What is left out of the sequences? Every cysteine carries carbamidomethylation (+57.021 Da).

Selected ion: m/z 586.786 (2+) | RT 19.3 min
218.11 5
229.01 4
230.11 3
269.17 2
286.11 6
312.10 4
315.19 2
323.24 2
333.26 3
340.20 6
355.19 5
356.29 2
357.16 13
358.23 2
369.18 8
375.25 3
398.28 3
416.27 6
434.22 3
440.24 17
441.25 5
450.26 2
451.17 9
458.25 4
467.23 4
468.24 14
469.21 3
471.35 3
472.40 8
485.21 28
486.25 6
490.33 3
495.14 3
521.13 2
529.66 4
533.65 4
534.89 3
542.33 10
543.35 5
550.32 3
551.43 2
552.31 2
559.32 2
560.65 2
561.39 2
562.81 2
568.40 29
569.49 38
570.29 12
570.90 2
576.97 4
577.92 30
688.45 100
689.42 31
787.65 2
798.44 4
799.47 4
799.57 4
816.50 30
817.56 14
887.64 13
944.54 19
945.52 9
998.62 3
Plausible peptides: {"NNGAQPTDTVR": "99%"}
PTMs: none
Chemical formula: C46H77N17O19
Calculated monoisotopic mass: 1171.5582 Da
Backbone bonds with an ion: 7 of 10
Source protein: Small ribosomal subunit protein bS16 (rpsP, P62233)
Measured neutral mass: 1171.557 Da
Termini: one end was not made by the enzyme
Peak labels:
269.17: b3-NH3
286.11: b3
340.20: b4-NH3
357.16: b4
375.25: y3
467.23: b5-H2O
468.24: b5-NH3
469.21: b5-NH3 isotope
472.40: y4-H2O
485.21: b5
486.25: b5 isotope
490.33: y4
577.92: precursor-H2O²⁺
688.45: y6
689.42: y6 isotope
816.50: y7
817.56: y7 isotope
887.64: y8
944.54: y9
945.52: y9 isotope
998.62: b10

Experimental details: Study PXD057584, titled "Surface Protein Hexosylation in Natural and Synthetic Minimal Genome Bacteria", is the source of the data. Species listed for the study: Mycoplasmoides genitalium G37 and Mycoplasma mycoides subsp. capri str. GM12. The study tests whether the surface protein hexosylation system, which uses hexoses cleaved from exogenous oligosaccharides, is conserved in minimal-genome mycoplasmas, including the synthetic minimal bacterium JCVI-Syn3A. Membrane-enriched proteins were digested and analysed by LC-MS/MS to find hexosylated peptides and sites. Recorded for this sample: strain: JCVI-Syn3A; material: membrane-enriched cell fraction; genotype: synthetic minimal genome; medium: SP4 medium with 3 mg/mL maltose; time: stationary phase; extract: trypsin/Lys-C digest, C18 cleanup. The protein sample was treated with trypsin for digestion. Instrument of acquisition: LTQ Orbitrap Velos Pro. MS2 resolution: low (0.5 m/z tolerance).